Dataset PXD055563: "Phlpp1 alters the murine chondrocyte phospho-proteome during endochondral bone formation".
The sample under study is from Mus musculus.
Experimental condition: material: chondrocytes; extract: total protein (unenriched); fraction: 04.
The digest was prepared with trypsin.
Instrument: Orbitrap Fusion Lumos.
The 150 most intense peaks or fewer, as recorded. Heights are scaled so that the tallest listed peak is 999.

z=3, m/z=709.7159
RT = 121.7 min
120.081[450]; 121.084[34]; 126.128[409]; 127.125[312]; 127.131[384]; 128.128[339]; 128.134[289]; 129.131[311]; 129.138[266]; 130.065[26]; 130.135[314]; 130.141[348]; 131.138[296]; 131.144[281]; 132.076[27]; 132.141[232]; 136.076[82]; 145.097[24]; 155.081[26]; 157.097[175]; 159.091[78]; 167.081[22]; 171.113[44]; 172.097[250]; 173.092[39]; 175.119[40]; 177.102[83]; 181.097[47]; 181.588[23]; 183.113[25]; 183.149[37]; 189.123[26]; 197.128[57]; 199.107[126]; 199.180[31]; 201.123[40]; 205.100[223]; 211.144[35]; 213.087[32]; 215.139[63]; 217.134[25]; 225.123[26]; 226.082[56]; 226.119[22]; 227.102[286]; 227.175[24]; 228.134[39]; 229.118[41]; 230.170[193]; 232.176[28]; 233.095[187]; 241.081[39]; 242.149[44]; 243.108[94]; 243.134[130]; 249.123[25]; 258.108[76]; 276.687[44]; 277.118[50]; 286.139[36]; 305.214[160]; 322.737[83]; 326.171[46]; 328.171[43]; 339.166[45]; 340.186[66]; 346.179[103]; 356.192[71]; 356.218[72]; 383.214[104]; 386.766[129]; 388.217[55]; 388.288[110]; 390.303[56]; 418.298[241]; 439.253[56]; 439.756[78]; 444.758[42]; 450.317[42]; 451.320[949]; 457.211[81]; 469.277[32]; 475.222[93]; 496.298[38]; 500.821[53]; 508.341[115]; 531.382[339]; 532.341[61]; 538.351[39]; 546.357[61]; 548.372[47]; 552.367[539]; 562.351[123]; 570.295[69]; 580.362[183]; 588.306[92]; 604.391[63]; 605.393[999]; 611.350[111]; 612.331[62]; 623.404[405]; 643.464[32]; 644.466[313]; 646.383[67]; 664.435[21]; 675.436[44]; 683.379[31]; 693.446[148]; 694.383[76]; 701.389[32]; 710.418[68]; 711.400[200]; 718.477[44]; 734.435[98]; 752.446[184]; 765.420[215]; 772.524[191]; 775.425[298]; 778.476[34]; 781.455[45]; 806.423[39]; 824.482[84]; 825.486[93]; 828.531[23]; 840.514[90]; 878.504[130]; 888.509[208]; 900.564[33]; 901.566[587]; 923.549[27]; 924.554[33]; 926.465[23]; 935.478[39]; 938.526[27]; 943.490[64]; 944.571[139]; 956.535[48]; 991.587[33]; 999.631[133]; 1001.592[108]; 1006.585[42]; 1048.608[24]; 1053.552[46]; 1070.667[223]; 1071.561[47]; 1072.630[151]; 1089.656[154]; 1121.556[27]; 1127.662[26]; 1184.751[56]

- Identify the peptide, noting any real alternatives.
  - TMLELLNQLDGFEATK(tmtpro) (99%)

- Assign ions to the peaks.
  120.081 imm. F, 121.084 imm. F iso1, 126.128 reporter ion, 127.125 reporter ion, 127.131 reporter ion, 128.128 reporter ion, 128.134 reporter ion, 129.131 reporter ion, 129.138 reporter ion, 130.135 reporter ion, 130.141 reporter ion, 131.138 reporter ion, 131.144 reporter ion, 132.141 reporter ion, 205.100 a2, 233.095 b2, 276.687 y2(2+), 286.139 int(LDG), 305.214 cleaved tag, 328.171 b3-H2O, 346.179 b3, 356.192 int(LNQ), 356.218 int(LEL), 451.320 y1, 457.211 b4-H2O, 469.277 int(LLNQ), 475.222 b4, 552.367 y2, 570.295 b5-H2O, 588.306 b5, 605.393 y3-H2O, 623.404 y3, 683.379 b6-H2O, 701.389 b6, 734.435 y4-H2O, 752.446 y4, 926.465 b8-NH3, 938.526 y6-H2O, 943.490 b8, 956.535 y6, 1053.552 y7-H2O, 1071.561 y7